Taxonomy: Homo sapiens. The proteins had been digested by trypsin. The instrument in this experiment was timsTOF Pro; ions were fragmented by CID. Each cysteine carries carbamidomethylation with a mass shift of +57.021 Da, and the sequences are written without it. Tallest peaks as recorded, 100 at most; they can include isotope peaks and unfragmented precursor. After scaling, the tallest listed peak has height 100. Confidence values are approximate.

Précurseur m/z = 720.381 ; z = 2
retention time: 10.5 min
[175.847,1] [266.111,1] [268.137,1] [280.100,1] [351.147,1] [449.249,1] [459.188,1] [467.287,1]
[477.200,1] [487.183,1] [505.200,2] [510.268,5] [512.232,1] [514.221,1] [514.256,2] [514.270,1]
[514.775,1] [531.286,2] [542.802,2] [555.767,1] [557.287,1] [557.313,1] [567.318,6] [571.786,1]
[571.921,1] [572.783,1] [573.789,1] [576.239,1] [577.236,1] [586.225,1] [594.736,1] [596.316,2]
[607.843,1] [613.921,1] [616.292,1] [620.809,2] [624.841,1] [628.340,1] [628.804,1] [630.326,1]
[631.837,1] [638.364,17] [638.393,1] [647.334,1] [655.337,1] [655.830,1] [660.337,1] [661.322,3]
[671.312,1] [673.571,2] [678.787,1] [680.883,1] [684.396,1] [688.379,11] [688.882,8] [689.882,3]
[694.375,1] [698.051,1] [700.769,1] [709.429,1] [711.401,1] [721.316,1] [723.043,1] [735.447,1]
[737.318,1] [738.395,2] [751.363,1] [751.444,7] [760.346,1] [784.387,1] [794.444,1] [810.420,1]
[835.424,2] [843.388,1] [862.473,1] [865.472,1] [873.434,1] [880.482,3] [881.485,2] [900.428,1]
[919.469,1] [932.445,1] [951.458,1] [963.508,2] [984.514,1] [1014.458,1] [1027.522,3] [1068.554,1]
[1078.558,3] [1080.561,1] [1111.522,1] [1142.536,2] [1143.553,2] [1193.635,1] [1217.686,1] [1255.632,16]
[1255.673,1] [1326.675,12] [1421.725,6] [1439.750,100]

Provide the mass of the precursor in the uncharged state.
Mass (neutral) 1438.747 Da, computed as (m/z − 1.00728) × 2.

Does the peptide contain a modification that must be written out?
Yes, the peptide is modified: oxidation on M5.

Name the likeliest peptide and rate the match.
#1 LALDM[Oxidation]EIATYRK - very high, 99%

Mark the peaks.
449.25 y3-NH3 | 514.26 y8(2+) | 567.32 y4 | 571.79 y9(2+) | 638.36 y5 | 647.33 b11(2+) | 655.34 y11-NH3(2+) | 671.31 b6-H2O | 688.38 parent-CH4SO(2+) | 688.88 parent-CH4SO(2+) iso1 | 751.44 y6 | 784.39 b7-H2O | 862.47 y7-H2O | 873.43 b8 | 880.48 y7 | 881.49 y7 iso1 | 1027.52 y8 | 1142.54 y9 | 1255.63 y10 | 1326.68 y11 | 1439.75 parent

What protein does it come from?
Keratin, type II cytoskeletal 74 (KRT74, Q7RTS7), residues 433 to 444; the same sequence is also encoded elsewhere (other genes: 2).

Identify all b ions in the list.
b8 and b11.